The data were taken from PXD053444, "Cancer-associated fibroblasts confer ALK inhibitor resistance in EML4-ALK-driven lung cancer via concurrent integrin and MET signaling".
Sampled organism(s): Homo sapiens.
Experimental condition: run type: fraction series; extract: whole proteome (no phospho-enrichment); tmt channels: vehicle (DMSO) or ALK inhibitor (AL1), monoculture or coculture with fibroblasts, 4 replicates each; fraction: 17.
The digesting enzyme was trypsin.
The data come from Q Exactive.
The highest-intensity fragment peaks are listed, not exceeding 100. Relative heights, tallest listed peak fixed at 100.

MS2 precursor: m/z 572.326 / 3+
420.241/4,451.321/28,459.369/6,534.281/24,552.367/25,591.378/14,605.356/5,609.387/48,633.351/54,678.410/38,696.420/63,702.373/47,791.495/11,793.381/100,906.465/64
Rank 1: (tmtpro)-DGGVC(cam)LLSGTK(tmtpro)
Certainty: confident, 99%
PTMs: a TMTpro tag on the N-terminus, carbamidomethylation on C5 and a TMTpro tag on K11; Elemental formula: C61[13C]14H129N15[15N]4O23S; Explained intensity: 90%; Cleavages seen: 9 of 10; Organism: Homo sapiens; Observed mass: 1713.956 Da; Order not fixed by the main ion series: none
Assignments: b1 = 420.241, y1 = 451.321, b3 = 534.281, y2 = 552.367, y3-18 = 591.378, a4 = 605.356, y3 = 609.387, b4 = 633.351, y4-18 = 678.410, y4 = 696.420, y5-18 = 791.495, b5 = 793.381, b6 = 906.465